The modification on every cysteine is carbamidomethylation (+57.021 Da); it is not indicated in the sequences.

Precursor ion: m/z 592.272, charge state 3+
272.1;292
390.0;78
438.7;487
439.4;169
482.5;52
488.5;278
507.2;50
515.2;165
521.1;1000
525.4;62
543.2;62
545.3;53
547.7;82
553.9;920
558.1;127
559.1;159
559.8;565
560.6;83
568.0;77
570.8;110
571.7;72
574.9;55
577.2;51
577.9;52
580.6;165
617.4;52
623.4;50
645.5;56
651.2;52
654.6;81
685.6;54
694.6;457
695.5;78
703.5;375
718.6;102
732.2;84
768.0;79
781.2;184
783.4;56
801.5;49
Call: ITPHSVPS(ph)PRPSS(ph)PR (0.40) / IT(ph)PHSVPSPRPSS(ph)PR (0.40) / ITPHS(ph)VPSPRPSS(ph)PR (0.10)
Observed mass: 1773.794 Da
Identified fragments, assuming the first: 521.1: y13+++, 559.8: p-H3PO4+++, 438.7: y7++, 703.5: b13-H3PO4++, 272.1: y2, 488.5: y12+++ or y13-H3PO4+++, 781.2: y13++, 570.8: y9++, 732.2: b7 or y12++, 623.4: y5

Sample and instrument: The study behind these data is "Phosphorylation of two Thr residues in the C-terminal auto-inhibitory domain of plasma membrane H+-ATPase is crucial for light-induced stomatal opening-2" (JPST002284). Sample origin: Arabidopsis thaliana. Recorded for this sample: material: guard cell protoplasts; extract: phosphopeptide enrichment (HAMMOC titania). The digest was prepared with trypsin. Source instrument: LTQ Orbitrap. Fragment m/z values are accurate only to about 0.5.